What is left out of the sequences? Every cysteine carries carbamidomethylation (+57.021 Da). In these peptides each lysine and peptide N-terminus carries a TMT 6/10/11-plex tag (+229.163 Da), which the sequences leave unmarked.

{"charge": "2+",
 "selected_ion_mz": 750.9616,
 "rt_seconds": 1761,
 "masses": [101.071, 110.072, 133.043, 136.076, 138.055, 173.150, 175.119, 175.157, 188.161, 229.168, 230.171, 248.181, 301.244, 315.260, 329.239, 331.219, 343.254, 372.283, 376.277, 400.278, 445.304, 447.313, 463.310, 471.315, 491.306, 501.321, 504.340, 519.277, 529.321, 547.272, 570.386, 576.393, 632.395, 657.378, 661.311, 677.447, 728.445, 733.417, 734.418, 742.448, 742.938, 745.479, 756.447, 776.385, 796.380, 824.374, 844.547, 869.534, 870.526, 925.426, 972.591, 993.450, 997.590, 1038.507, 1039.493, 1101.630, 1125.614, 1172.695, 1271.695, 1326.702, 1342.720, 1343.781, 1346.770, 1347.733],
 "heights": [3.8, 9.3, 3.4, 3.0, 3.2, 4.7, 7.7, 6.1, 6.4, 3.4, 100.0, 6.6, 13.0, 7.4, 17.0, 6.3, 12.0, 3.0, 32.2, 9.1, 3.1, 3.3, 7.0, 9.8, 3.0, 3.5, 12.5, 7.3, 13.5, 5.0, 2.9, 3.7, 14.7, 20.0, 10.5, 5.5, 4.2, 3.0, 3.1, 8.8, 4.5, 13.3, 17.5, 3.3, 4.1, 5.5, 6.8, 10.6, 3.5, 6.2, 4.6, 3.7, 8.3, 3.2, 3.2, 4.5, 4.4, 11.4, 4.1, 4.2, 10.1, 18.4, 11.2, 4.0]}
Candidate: VAEQVLQQK
Probability: 0.99
PTMs: only the fixed ones
Calculated mass: 1499.9077 Da
Error: +0.6 ppm
Intensity explained: 56%
Bonds covered: 8 of 8
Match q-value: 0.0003
Protein's organism: Homo sapiens
Precursor neutral mass: 1499.909 Da
Order taken from the database: none
Fragment ions: {"376.277": "y1", "504.340": "y2", "632.395": "y3", "745.479": "y4", "844.547": "y5", "1172.695": "y8", "329.239": "b1", "400.278": "b2", "529.321": "b3", "657.378": "b4", "756.447": "b5", "869.534": "b6", "997.590": "b7", "728.445": "y4-NH3", "301.244": "a1", "372.283": "a2", "501.321": "a3", "742.448": "p-NH3++", "101.071": "Q immonium", "230.171": "whole tag"}

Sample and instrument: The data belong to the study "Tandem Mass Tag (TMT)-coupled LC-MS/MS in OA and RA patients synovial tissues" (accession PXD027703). The sample was taken from Homo sapiens. Recorded for this sample: run type: fraction series; material: synovial tissue; mixed groups: rheumatoid arthritis pools and osteoarthritis pools; extract: high pH reversed-phase peptide fraction. The protease here was trypsin. Instrument: Q Exactive (fragmentation by HCD).